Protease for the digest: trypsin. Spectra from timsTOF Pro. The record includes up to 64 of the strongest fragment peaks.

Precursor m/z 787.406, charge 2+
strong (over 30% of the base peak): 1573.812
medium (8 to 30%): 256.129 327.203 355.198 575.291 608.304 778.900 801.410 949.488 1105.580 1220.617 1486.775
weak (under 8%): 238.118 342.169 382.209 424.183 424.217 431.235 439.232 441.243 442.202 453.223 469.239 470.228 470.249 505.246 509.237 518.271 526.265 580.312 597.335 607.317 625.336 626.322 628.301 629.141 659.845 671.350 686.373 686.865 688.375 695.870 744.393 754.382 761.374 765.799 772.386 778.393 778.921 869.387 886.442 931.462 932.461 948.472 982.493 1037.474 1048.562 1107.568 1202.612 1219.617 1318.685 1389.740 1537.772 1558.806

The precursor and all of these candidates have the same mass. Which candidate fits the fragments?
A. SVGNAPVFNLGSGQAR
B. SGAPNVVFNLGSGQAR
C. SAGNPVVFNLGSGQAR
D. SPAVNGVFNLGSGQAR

Best fit: D

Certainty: 0.99
Annotation: 238.12: b3-H2O, 256.13: b3, 327.20: a4, 355.20: b4, 382.21: internal-PAVN, 431.24: y4, 439.23: internal-PAVNG, 441.24: a5, 469.24: b5, 509.24: b6-NH3, 518.27: y5, 526.27: b6, 575.29: y6, 597.34: a7, 607.32: b7-H2O, 608.30: b7-NH3, 625.34: b7, 659.85: y13++, 671.35: y7-NH3, 686.37: y14-H2O++, 686.87: y14-NH3++, 688.38: y7, 754.38: b8-H2O, 772.39: b8, 778.39: prec-H2O++, 778.90: prec-NH3++, 886.44: b9, 931.46: y9-H2O, 932.46: y9-NH3, 949.49: y9, 982.49: b10-NH3, 1048.56: y10, 1105.58: y11, 1202.61: y12-NH3, 1219.62: y12, 1318.69: y13, 1389.74: y14, 1486.78: y15, 1573.81: prec